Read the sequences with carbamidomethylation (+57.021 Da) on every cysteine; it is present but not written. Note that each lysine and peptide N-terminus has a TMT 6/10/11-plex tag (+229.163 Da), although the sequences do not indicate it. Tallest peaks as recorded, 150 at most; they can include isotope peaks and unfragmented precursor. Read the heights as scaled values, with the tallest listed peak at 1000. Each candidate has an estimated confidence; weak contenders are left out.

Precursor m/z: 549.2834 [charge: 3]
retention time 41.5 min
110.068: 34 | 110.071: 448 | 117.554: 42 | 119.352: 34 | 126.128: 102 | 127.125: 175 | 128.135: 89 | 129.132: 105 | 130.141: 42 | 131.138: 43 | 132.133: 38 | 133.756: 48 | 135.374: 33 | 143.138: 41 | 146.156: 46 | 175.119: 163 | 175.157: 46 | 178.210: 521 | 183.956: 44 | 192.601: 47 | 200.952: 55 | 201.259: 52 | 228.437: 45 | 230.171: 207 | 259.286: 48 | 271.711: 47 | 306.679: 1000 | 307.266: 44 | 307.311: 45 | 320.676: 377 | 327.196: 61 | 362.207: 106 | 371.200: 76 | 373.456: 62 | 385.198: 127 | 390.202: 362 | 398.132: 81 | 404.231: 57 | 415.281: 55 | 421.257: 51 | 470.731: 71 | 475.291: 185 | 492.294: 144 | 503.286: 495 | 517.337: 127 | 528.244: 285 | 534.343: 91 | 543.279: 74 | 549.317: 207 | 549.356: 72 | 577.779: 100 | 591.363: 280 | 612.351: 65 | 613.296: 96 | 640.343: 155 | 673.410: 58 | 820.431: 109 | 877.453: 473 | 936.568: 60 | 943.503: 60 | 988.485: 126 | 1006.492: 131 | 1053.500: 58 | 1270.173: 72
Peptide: CLHEGGGDVAFVR
Conf.: near certain, 99%
Modified residues: only the fixed ones | Calculated monoisotopic mass: 1644.8245 Da | Cleavages seen: 10 of 12 | Protein match: Lactotransferrin (LTF, A0ABI7ZHK1)
Labelled peaks: imm H (110.071) | tag reporter (126.128) | tag reporter (127.125) | tag reporter (128.135) | tag reporter (129.132) | tag reporter (130.141) | tag reporter (131.138) | y1 (175.119) | tag ion (230.171) | b3^2 (320.676) | a1 (362.207) | b4^2 (385.198) | b1 (390.202) | y3-NH3 (404.231) | y3 (421.257) | b7^2 (470.731) | a2 (475.291) | y4 (492.294) | b2 (503.286) | b8^2 (528.244) | precursor-H2O^3 (543.279) | b9^2 (577.779) | y5 (591.363) | a3 (612.351) | b10^2 (613.296) | b3 (640.343) | y8 (820.431) | y9 (877.453) | y10-H2O (988.485) | y10 (1006.492)

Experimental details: Biological source: Felis catus. Protease used: trypsin. Instrument | Orbitrap Fusion Lumos.